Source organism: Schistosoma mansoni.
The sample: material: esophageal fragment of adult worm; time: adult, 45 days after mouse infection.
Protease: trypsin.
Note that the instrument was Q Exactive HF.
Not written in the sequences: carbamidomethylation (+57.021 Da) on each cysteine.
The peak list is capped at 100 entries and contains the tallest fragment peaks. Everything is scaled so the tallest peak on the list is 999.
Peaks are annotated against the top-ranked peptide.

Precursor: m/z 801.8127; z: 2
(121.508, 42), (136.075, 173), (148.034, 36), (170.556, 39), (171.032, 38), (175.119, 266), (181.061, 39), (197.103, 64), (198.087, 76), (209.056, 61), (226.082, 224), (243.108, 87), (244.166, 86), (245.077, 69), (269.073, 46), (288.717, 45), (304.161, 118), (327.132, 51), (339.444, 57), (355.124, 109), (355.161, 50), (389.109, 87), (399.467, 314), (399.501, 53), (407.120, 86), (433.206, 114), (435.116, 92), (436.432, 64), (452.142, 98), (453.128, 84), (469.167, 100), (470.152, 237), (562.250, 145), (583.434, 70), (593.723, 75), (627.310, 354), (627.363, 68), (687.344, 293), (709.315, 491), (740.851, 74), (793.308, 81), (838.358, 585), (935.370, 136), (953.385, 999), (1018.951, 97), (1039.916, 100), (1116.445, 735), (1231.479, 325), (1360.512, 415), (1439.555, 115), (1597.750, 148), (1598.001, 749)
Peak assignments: y1 (175.119), y2 (304.161), y3 (433.206), y4 (562.250), y5 (709.315), y6 (838.358), y7 (953.385), y8 (1116.445), y9 (1231.479), y10 (1360.512), b2 (243.108), y7-H2O (935.370), b2-NH3 (226.082), b3-NH3 (355.124), b4-H2O (469.167), b4-NH3 (470.152), precursor-NH3^2 (793.308), int. ED (245.077), immonium Y (136.075)
Putative peptide: QNEDYDEFEEER [very high, 99%]
Chemical formula: C66H91N17O30
Share of listed intensity explained: 59%
Backbone bonds with an ion: 10 of 11
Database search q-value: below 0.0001
Protein match: Putative importin-beta 3 (A0A3Q0KE26)
Measured neutral mass: 1601.611 Da
Order not shown by the fragments: Q1-N2